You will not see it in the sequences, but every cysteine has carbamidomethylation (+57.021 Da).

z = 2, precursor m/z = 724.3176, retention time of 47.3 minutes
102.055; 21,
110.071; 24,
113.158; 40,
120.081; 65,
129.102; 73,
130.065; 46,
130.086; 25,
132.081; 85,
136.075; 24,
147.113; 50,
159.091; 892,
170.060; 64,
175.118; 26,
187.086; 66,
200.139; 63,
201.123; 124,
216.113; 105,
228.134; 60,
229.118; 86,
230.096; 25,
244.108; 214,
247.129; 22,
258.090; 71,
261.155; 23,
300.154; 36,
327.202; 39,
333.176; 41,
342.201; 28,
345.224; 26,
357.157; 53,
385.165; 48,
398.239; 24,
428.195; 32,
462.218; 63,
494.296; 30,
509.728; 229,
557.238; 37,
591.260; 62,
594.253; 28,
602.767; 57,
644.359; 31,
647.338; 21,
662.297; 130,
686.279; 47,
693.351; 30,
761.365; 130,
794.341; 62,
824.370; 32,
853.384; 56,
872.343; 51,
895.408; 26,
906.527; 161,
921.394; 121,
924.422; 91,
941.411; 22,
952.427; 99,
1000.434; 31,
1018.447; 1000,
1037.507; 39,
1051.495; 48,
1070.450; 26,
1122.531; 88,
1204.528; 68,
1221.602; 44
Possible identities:
* GWWPCVAEEGEK [99%]
Modified residues: only the fixed ones | Chemical formula: C65H90N16O20S | Mass error: -2.2 ppm | Protein: Dysferlin (DYSF, O75923) | Residues: 1967-1978 | Protein's organism: Homo sapiens | Measured neutral mass: 1446.621 Da | Residues the ladder does not order: G1-W2, G10-E11
Fragment ions:
m/z 147.11: y1
m/z 333.18: y3
m/z 462.22: y4
m/z 591.26: y5
m/z 662.30: y6
m/z 761.37: y7
m/z 921.39: y8
m/z 1018.45: y9
m/z 509.73: y9(2+)
m/z 1204.53: y10
m/z 602.77: y10(2+)
m/z 244.11: b2
m/z 129.10: y1-H2O
m/z 130.09: y1-NH3
m/z 1000.43: y9-H2O
m/z 594.25: y10-NH3(2+)
m/z 216.11: a2
m/z 230.10: internal PC-CO
m/z 258.09: internal PC
m/z 300.15: internal VAE
m/z 357.16: internal PCV
m/z 428.20: internal PCVA
m/z 557.24: internal PCVAE
m/z 686.28: internal PCVAEE
m/z 102.06: imm E
m/z 159.09: imm W
Probably mixed in: NIVAVGAGFCDGLR, 2+, precursor 724.87. Ions: y1 175.12, b2 228.13, b3 327.20, y3 345.22, b4 398.24, y7 824.37, y8 895.41, y9 952.43, y10 1051.50, y11 1122.53, y12 1221.60

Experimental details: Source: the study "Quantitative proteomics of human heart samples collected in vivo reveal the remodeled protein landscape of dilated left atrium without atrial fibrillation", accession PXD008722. This one is from Homo sapiens. Sample conditions: material: right atrium biopsy; clinical group: mitral valve regurgitation; fraction: 12. The protease here was trypsin. Mass spectrometer Q Exactive, fragmentation HCD.